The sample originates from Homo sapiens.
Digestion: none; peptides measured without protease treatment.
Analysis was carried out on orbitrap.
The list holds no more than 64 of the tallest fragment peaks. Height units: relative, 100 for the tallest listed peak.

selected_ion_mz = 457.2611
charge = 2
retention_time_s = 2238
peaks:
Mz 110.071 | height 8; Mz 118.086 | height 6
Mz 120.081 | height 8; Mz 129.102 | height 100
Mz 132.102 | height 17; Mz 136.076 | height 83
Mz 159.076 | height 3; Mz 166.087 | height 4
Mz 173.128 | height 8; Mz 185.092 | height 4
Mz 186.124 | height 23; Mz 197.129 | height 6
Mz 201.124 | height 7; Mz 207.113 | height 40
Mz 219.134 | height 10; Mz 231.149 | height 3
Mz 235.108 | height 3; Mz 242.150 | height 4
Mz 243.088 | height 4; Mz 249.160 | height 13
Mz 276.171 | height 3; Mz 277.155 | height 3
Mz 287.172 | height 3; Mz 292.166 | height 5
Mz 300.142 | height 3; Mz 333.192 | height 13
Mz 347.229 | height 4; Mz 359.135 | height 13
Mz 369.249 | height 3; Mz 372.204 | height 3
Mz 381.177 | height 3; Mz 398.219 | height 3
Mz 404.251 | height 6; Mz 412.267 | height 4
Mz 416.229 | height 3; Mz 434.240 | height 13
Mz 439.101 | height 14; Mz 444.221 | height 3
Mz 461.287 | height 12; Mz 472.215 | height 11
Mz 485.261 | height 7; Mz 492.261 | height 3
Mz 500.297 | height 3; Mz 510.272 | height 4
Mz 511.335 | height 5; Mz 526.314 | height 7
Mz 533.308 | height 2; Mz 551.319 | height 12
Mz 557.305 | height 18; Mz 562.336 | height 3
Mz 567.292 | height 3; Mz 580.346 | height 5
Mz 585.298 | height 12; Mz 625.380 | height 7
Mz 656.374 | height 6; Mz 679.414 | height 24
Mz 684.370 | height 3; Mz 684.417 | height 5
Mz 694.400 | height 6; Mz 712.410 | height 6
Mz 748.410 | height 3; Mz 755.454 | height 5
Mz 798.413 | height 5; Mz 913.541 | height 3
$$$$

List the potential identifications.
AYKFGKTV
ID confidence: 0.99

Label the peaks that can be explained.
{"136.08": "imm Y", "207.11": "a2", "679.41": "y6", "434.24": "int(FGKT)", "333.19": "int(KFG)", "551.32": "y5", "461.29": "int(KFGK)", "219.13": "y2", "120.08": "imm F", "201.12": "y2-H2O", "404.25": "y4", "118.09": "y1", "347.23": "y3", "510.27": "b4", "492.26": "b4-H2O", "287.17": "int(GKT)", "235.11": "b2", "567.29": "b5", "533.31": "y5-H2O"}

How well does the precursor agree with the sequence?
From the calculated m/z, 457.2607, an error of +0.8 ppm follows.

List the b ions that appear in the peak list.
b2, b4 and b5.